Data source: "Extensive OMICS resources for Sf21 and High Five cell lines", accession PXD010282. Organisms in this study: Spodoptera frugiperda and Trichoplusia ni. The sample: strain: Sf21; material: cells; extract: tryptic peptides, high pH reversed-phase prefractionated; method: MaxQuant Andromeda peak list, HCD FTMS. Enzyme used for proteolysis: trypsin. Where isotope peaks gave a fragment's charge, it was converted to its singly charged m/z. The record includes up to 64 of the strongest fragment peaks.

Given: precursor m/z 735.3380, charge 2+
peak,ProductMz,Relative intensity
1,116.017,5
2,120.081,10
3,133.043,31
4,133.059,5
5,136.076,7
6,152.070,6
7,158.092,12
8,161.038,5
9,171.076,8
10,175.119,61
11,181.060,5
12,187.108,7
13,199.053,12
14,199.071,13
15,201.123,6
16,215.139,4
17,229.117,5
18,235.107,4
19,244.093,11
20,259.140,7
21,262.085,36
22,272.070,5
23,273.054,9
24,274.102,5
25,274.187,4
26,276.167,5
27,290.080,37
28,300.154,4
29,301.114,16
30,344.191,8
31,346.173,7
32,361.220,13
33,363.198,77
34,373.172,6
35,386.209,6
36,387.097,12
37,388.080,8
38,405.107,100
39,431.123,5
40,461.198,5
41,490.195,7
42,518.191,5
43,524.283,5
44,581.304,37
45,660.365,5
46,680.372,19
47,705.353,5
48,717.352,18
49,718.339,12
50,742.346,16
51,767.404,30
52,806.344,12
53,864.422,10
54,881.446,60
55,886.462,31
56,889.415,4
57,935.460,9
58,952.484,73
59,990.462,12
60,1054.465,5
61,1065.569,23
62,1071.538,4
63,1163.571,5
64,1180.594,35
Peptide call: C(cam)EDLANSVGYSVR, probability 99%
Chemical formula: C60H96N18O23S
Error: -0.1 ppm
Backbone bonds with an ion: 11 of 12
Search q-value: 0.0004
Peaks accounted for:
133.043: a1
136.076: Y immonium
158.092: y1-NH3
175.119: y1
187.108: internal-SV
201.123: internal-DL-CO
229.117: internal-DL
262.085: a2
272.070: b2-H2O
274.187: y2
290.080: b2
300.154: internal-DLA
344.191: y3-NH3
361.220: y3
387.097: b3-H2O
405.107: b3
490.195: a4
518.191: b4
524.283: y4
581.304: y5
680.372: y6
767.404: y7
864.422: y8-NH3
881.446: y8
935.460: y9-NH3
952.484: y9
1065.569: y10
1163.571: y11-NH3
1180.594: y11